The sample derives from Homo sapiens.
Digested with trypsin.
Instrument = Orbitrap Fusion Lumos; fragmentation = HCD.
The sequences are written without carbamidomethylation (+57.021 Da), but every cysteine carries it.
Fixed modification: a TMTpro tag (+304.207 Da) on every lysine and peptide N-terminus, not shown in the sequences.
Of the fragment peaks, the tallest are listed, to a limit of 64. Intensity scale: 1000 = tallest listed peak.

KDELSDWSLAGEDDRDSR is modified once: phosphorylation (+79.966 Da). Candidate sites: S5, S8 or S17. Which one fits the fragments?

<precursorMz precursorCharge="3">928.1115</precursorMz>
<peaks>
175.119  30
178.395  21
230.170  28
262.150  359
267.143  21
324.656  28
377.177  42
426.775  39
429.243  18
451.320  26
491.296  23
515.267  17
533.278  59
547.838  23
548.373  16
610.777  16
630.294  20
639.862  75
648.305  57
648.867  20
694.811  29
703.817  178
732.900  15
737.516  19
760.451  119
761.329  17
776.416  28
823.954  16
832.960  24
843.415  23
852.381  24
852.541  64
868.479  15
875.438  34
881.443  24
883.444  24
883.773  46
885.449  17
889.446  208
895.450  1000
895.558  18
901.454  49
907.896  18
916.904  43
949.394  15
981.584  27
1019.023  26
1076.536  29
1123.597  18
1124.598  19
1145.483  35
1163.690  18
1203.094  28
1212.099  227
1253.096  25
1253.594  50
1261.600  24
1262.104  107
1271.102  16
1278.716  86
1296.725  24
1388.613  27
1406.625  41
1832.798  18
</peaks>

ion(s): y12++ at 703.817, y13++ at 761.329 and y12 at 1406.625 | fits: S5 | does not fit: S8. Ion(s) y2 at 262.150, y4 at 533.278 and y12++ at 703.817: match for S5, no match for S17. The site is S5, and the peptide is written KDELS(ph)DWSLAGEDDRDSR.

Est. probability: 0.99
Assigned peaks:
| m/z | ion |
|---|---|
| 175.119 | y1 |
| 262.150 | y2 |
| 377.177 | y3 |
| 533.278 | y4 |
| 267.143 | y4++ |
| 648.305 | y5 |
| 324.656 | y5++ |
| 949.394 | y8 |
| 610.777 | y11++ |
| 1406.625 | y12 |
| 703.817 | y12++ |
| 761.329 | y13++ |
| 737.516 | b1 |
| 852.541 | b2 |
| 426.775 | b2++ |
| 981.584 | b3 |
| 491.296 | b3++ |
| 547.838 | b4++ |
| 515.267 | y4-H2O |
| 630.294 | y5-H2O |
| 1388.613 | y12-H2O |
| 694.811 | y12-H2O++ |
| 852.381 | y15-H3PO4++ |
| 1832.798 | y16-H3PO4 |
| 916.904 | y16-H3PO4++ |
| 1163.690 | b5-H3PO4 |
| 1278.716 | b6-H3PO4 |
| 639.862 | b6-H3PO4++ |
| 732.900 | b7-H3PO4++ |
| 776.416 | b8-H3PO4++ |
| 832.960 | b9-H3PO4++ |
| 868.479 | b10-H3PO4++ |
| 1019.023 | b13-H3PO4++ |
| 1076.536 | b14-H3PO4++ |
| 1212.099 | b16-H3PO4++ |
| 895.450 | precursor-H3PO4+++ |